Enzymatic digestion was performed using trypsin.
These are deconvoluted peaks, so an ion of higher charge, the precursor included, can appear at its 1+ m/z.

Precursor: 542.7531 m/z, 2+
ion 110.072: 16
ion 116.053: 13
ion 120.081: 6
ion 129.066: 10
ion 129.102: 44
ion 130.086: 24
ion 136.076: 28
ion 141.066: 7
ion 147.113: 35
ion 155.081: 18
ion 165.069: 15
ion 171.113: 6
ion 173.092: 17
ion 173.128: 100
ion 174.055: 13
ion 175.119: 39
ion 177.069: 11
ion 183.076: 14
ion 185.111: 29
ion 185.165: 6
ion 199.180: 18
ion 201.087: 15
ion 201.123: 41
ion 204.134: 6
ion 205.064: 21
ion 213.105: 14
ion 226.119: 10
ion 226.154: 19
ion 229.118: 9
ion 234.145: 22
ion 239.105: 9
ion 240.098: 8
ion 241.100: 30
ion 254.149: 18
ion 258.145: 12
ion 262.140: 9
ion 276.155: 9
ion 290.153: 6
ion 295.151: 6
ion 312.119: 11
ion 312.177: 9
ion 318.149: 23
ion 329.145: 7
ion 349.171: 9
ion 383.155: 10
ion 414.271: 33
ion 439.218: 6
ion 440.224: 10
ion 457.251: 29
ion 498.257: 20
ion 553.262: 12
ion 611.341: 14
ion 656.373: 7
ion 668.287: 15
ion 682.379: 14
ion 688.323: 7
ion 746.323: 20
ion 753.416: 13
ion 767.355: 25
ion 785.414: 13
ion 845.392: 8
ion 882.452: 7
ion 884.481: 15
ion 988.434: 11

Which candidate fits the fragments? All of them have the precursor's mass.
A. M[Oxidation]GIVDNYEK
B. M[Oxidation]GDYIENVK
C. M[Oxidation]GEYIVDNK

Select A (M[Oxidation]GIVDNYEK). Matched b and y ions per candidate: 8 for A, 2 for B and 2 for C.

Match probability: 99%
Ion assignments: 129.102: y1-H2O, 130.086: y1-NH3, 136.076: imm Y, 141.066: b2-CH4SO, 147.113: y1, 177.069: a2, 205.064: b2, 254.149: b3-CH4SO, 258.145: y2-H2O, 276.155: y2, 290.153: a3, 318.149: b3, 329.145: int. VDN, 439.218: y3, 553.262: y4, 668.287: y5, 767.355: y6